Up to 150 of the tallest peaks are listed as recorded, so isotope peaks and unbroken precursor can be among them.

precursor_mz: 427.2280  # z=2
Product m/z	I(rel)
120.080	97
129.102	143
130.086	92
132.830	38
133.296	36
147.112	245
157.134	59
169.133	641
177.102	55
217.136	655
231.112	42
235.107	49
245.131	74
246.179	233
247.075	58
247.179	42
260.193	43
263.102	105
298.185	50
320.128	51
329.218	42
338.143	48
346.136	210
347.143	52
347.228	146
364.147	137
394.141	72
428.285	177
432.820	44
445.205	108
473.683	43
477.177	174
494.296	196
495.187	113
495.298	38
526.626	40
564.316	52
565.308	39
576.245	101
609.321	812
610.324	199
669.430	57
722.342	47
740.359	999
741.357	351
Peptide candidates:
1. IMDFTVK (99%)
Modifications: none; Elemental formula: C39H64N8O11S; Calculated mass: 852.4415 Da; Error: -0.1 ppm; Bond coverage: 6 of 6; Species: Caenorhabditis elegans; Neutral mass: 852.441 Da; Order not shown by the fragments: none
Annotated peaks: 147.112 [y1 +K] | 246.179 [y2 +V] | 347.228 [y3 +T] | 494.296 [y4 +F] | 609.321 [y5 +D] | 740.359 [y6 +M] | 245.131 [b2 +IM] | 129.102 [y1-H2O] | 130.086 [y1-NH3] | 329.218 [y3-H2O] | 217.136 [a2] | 235.107 [int. DF-CO] | 247.075 [int. MD] | 263.102 [int. DF] | 346.136 [int. DFT-H2O] | 364.147 [int. DFT] | 394.141 [int. MDF] | 495.187 [int. MDFT] | 120.080 [imm(F)] | 347.143 [int. DFT-H2O isotope] | 495.298 [y4 isotope] | 610.324 [y5 isotope] | 741.357 [y6 isotope]

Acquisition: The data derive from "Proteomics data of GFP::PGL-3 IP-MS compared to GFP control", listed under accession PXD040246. organism=Caenorhabditis elegans. Recorded for this sample: material: embryos; treatment: heat stress (26 °C); extract: GFP-Trap immunoprecipitation. Proteins were proteolysed with trypsin. Setup: Orbitrap Exploris 480, HCD.